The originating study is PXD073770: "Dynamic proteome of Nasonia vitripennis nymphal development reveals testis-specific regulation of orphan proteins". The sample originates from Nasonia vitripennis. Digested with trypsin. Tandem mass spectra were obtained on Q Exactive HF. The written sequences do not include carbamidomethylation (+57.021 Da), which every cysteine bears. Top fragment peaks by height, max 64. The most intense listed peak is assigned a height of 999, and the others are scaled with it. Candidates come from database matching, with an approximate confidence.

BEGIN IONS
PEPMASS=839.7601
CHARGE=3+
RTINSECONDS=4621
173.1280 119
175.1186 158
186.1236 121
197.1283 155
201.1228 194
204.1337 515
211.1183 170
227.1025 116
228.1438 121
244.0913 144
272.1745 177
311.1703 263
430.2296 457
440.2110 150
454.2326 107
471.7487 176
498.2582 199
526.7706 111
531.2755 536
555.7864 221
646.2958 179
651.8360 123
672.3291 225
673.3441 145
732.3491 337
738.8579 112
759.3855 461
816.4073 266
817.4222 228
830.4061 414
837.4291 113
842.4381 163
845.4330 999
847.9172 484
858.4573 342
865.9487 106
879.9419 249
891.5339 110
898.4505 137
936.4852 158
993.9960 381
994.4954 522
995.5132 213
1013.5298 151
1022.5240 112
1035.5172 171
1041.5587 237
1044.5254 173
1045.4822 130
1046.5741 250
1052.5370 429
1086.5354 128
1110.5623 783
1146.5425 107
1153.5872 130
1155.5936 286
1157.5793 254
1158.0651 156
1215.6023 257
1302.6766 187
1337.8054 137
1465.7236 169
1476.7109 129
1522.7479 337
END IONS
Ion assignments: 204.1337: y2 +GK, 430.2296: y4 +PE, 531.2755: y5 +T, 646.2958: y6 +D, 759.3855: y7 +I, 858.4573: y8 +V, 995.5132: y9 +H, 498.2582: y9^2, 1052.5370: y10 +G, 526.7706: y10^2, 1215.6023: y11 +Y, 1476.7109: y13 +NF, 738.8579: y13^2, 228.1438: b2 +AR, 732.3491: b6, 845.4330: b7 +L, 471.7487: b8^2 +P, 1041.5587: b9 +V, 1155.5936: b10 +N, 1302.6766: b11 +F, 651.8360: b11^2, 1465.7236: b12 +Y, 1522.7479: b13 +G, 830.4061: b14^2 +H, 879.9419: b15^2 +V, 936.4852: b16^2 +I, 993.9960: b17^2 +D, 1044.5254: b18^2 +T, 1157.5793: b20^2 +PE, 186.1236: y2-H2O, 1035.5172: y10-NH3, 211.1183: b2-NH3, 197.1283: int PV, 227.1025: int PE, 311.1703: int PVN, 994.4954: b17^2 M+1
Candidate: ARPEFMLPVNFYGHVIDTPEGK
Certainty: 0.99
Mods: none; Monoisotopic mass: 2516.2522 Da; Error: +2.5 ppm; Share of listed intensity explained: 65%; Organism: Nasonia vitripennis; Order taken from the database: A1-R2, P3-M6, P19-E20, G21-K22